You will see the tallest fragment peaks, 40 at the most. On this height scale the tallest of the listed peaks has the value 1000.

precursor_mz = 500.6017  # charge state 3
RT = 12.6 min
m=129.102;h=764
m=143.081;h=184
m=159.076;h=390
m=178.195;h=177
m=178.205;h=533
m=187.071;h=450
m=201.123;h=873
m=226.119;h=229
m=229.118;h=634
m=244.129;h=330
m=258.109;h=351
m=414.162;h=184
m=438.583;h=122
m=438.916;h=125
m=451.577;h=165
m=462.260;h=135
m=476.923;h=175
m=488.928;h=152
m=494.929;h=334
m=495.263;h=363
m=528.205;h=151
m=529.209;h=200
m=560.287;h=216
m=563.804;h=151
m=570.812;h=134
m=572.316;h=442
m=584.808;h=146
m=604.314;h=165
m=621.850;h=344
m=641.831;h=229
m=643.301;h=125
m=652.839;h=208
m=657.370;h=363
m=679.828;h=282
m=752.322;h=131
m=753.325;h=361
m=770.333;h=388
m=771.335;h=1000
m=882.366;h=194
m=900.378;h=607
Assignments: 572.316 y10 2+ | 621.850 y11 2+ +V | 657.370 y12 2+ +A | 438.583 y12 3+ | 462.260 y13 3+ +A | 187.071 b2 +DA | 258.109 b3 +A | 584.808 b11 2+ | 641.831 b12 2+ +N | 201.123 y2-NH3 | 563.804 y10-NH3 2+ | 159.076 a2 | 494.929 precursor-NH3 3+ | 438.916 y12 3+ M+1 | 495.263 precursor-NH3 3+ M+1
Candidate: DAAVKNARDNLNKA, 90%
Mods: none | Elemental formula: C61H106N22O22 | Calculated monoisotopic mass: 1498.7852 Da | Precursor mass error: -1.3 ppm | Explained intensity: 39% | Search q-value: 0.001 | Protein match: Uncharacterized protein (LOC112272658, A0A2K1IX92) | Taxon: Physcomitrium patens | Measured neutral mass: 1498.783 Da

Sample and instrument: Sample organism: Physcomitrium patens. Sample conditions: material: gametophore; extract: endogenous peptides. No protease was added before measurement. Instrument: Q Exactive HF; fragmentation: HCD.